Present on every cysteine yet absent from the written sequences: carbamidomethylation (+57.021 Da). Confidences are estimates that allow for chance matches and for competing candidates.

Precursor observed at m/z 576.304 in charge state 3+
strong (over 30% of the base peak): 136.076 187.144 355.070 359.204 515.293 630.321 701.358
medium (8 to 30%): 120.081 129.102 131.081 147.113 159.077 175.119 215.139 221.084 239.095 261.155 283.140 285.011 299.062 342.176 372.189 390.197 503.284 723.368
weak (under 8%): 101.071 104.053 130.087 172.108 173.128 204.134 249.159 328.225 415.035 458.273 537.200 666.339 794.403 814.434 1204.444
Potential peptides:
1) TLIYYATSLADGVPSR (almost certain)
Chemical formula: C78H123N19O25; Calculated mass: 1725.8938 Da; Matched intensity: 50%; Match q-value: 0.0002; Neutral mass: 1725.890 Da; Order not fixed by the main ion series: T1-L2, Y4-S8, P14-S15
Labelled peaks: imm. Y 136.076, y5 515.293, y3 359.204, y6 630.321, y7 701.358, a2 187.144, b2 215.139, y3-NH3 342.176, y1 175.119, y8 814.434, b3 328.225, y4 458.273

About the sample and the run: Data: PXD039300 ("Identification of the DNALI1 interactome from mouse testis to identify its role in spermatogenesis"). The origin of the sample is Mus musculus. Sample conditions: material: testis; genotype: Dnali1 knockout; treatment: anti-DNALI1 immunoprecipitation; extract: anti-DNALI1 immunoprecipitate; method: Orbitrap Fusion HCD DDA. The protease used was trypsin. Where isotope peaks gave a fragment's charge, it was converted to its singly charged m/z.